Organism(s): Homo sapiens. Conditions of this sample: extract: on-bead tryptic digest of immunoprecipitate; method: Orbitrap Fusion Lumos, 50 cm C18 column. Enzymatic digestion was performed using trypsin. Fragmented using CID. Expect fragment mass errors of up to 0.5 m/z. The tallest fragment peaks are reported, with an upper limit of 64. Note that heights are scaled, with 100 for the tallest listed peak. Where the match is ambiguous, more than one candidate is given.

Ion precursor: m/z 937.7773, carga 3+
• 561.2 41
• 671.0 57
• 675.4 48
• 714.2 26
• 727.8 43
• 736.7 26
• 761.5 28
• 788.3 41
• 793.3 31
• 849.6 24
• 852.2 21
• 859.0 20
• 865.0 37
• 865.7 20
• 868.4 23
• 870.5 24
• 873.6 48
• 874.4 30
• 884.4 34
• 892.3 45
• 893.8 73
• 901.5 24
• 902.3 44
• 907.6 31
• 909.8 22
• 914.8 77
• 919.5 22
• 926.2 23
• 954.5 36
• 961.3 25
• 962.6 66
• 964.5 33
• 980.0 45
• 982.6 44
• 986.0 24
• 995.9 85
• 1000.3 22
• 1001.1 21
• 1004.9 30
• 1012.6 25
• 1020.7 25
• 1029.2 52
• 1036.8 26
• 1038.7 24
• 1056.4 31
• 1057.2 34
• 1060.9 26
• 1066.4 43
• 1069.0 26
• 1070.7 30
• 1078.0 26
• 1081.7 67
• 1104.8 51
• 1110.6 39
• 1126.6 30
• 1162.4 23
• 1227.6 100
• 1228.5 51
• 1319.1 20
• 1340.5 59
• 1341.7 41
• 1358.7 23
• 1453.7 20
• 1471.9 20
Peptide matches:
1. FNKDQQSAFYEILNMPN[Ammonia-loss]LNEEQR, favoured
Identified fragments: {"y4": 561.2, "y5": 675.4, "y6": 788.3, "y10": 1227.6, "y11": 1340.5, "y11++": 671.0, "y12": 1453.7, "y14++": 873.6, "b6": 761.5, "b8": 919.5, "b9": 1066.4, "b11": 1358.7, "b12++": 736.7, "b13++": 793.3, "b17++": 1012.6, "b18++": 1069.0, "b22++": 1319.1, "y7-NH3": 868.4, "b8-H2O": 901.5, "y16++ or y8": 982.6, "y10 isotope": 1228.5, "y11 isotope": 1341.7}